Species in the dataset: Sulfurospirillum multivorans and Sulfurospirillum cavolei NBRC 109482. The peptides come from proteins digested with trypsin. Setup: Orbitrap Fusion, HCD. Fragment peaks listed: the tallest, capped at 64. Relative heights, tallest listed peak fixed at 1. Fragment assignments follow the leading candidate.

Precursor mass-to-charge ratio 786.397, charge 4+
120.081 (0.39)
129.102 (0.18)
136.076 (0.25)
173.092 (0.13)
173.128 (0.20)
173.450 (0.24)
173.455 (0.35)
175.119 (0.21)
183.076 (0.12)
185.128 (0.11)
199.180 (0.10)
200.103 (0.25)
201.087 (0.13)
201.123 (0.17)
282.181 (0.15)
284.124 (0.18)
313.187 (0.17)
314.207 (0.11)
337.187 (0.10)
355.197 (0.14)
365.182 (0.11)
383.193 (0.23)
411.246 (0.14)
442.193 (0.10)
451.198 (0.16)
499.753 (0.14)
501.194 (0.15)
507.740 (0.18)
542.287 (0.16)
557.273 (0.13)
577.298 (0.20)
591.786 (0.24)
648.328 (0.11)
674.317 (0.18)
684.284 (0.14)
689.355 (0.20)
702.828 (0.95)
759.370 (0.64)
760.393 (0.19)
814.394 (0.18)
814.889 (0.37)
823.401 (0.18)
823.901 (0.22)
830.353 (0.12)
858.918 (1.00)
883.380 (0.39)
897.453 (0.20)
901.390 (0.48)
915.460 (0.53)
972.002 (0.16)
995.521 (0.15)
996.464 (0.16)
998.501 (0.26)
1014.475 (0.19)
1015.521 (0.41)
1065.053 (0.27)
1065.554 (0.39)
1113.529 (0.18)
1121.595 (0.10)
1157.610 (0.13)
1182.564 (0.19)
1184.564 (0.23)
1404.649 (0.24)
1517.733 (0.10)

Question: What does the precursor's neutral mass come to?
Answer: Subtract 1.00728 from the m/z and multiply the result by 4: 3141.559 Da.

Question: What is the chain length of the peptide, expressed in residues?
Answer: Residues: 29.

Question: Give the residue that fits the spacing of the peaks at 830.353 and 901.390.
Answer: Spacing 71.037 -> alanine (A), residue mass 71.037.

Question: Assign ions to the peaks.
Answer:
- y1, 175.119
- y3, 411.246
- y4, 542.287
- y5, 689.355
- y6, 760.393
- y7, 897.453
- y8, 998.501
- y8 2+, 499.753
- y9 2+, 557.273
- y10, 1184.564
- y11 2+, 674.317
- y12, 1404.649
- y12 2+, 702.828
- y13, 1517.733
- y13 2+, 759.370
- y14 2+, 823.401
- y15 2+, 858.918
- y16 2+, 915.460
- y17 2+, 972.002
- y18 2+, 1015.521
- y19 2+, 1065.053
- y20 2+, 1121.595
- b2, 201.087
- b8, 830.353
- b9, 901.390
- b10, 1014.475
- y14-H2O 2+, 814.394
- y14-NH3 2+, 814.889
- b2-H2O, 183.076
- b3-H2O, 284.124
- b4-H2O, 383.193
- b7-H2O, 684.284
- b9-H2O, 883.380
- b10-H2O, 996.464
- b12-H2O, 1182.564
- a2, 173.092
- internal TV-CO, 173.128
- internal AI, 185.128
- internal AQ, 200.103
- internal TV, 201.123
- internal QAI, 313.187
- internal SLL, 314.207
- immonium F, 120.081
- immonium Y, 136.076
- y14 2+ isotope, 823.901
- y19 2+ isotope, 1065.554

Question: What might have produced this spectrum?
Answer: EATVDDAQAIVSLLAQLGYADTHAFMHVR
Confidence: almost certain, 99%